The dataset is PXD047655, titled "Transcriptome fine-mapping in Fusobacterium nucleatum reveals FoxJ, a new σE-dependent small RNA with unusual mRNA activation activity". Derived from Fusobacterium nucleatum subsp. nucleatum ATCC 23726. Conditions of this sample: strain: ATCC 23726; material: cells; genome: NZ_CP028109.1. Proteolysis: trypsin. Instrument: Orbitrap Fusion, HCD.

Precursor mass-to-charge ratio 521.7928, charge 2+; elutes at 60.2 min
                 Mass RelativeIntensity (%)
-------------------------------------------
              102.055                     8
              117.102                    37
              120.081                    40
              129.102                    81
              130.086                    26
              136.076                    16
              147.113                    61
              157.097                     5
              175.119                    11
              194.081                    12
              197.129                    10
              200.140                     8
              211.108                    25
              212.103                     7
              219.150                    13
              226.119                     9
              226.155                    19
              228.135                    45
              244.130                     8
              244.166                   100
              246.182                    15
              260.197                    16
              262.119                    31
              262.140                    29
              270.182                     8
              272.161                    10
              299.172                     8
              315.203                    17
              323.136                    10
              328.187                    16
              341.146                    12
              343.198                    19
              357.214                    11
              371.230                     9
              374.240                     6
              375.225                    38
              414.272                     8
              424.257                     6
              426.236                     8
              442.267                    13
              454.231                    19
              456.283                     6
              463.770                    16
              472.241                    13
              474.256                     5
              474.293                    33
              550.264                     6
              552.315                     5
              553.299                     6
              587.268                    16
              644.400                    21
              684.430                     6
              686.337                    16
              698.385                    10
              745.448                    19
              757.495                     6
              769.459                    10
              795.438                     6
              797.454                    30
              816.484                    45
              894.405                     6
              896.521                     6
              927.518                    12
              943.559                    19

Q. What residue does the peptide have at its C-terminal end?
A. That is lysine (K).

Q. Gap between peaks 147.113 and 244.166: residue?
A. It works out to 97.053, which fits proline (P) (residue mass 97.053).

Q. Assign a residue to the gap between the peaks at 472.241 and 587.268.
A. The step is 115.027; aspartate (D) has residue mass 115.027 and matches it.

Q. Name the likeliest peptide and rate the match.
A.
- DDKLDVIPK	99%

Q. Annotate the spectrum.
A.
m/z 129.102: y(1)-H2O
m/z 130.086: y(1)-NH3
m/z 147.113: y(1)
m/z 226.155: y(2)-H2O
m/z 244.166: y(2)
m/z 328.187: internal-LDV
m/z 341.146: b(3)-H2O
m/z 357.214: internal-DKL
m/z 454.231: b(4)-H2O
m/z 456.283: internal-KLDV
m/z 472.241: b(4)
m/z 587.268: b(5)
m/z 684.430: y(6)
m/z 686.337: b(6)
Further peaks fit a co-eluting peptide: VQATGIVLDK, 2+, precursor 522.31. Ions: b(2) 228.135, y(2) 262.140, b(3) 299.172, y(3) 375.225, y(4) 474.293, y(6) 644.400, y(7) 745.448, y(8) 816.484